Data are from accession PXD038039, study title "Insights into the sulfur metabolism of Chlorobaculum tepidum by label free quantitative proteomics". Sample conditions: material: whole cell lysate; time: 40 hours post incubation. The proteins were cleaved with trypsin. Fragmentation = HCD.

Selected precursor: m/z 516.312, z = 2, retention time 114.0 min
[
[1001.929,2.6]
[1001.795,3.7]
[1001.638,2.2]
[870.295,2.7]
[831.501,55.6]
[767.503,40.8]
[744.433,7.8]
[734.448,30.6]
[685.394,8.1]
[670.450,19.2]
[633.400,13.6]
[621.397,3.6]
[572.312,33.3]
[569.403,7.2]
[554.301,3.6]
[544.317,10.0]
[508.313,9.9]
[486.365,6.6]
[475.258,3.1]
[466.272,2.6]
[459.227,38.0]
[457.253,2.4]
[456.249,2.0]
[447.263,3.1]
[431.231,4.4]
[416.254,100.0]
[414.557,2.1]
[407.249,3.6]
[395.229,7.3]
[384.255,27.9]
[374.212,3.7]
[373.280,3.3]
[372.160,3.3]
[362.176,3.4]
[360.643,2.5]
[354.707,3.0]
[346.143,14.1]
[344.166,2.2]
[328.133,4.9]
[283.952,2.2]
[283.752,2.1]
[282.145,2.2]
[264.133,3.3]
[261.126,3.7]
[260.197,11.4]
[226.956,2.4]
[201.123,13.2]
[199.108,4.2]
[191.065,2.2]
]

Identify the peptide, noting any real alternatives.
SIPTM[Oxidation]LIIK (0.99)

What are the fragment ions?
- internal PT, 199.108
- b_2, 201.123
- y_2, 260.197
- internal M[Oxidation]L, 261.126
- internal PTM[Oxidation]-H2O, 328.133
- internal TM[Oxidation]L-H2O, 344.166
- internal PTM[Oxidation], 346.143
- internal TM[Oxidation]L, 362.176
- y_3, 373.280
- internal M[Oxidation]LI, 374.212
- y_7-CH4SO²⁺, 384.255
- y_7-H2O²⁺, 407.249
- y_7²⁺, 416.254
- internal IPTM[Oxidation], 459.227
- internal TM[Oxidation]LI, 475.258
- y_4, 486.365
- y_5-CH4SO, 569.403
- internal PTM[Oxidation]LI, 572.312
- y_5, 633.400
- y_6-CH4SO, 670.450
- internal PTM[Oxidation]LII, 685.394
- y_6, 734.448
- y_7-CH4SO, 767.503
- y_7, 831.501

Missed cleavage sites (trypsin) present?
None were missed.

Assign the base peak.
The peak at m/z 416.254 is y_7²⁺: the last 7 residues (PTMLIIK), charge 2+.

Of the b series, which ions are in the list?
b2.

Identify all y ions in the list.
y2, y3, y4, y5, y6 and y7.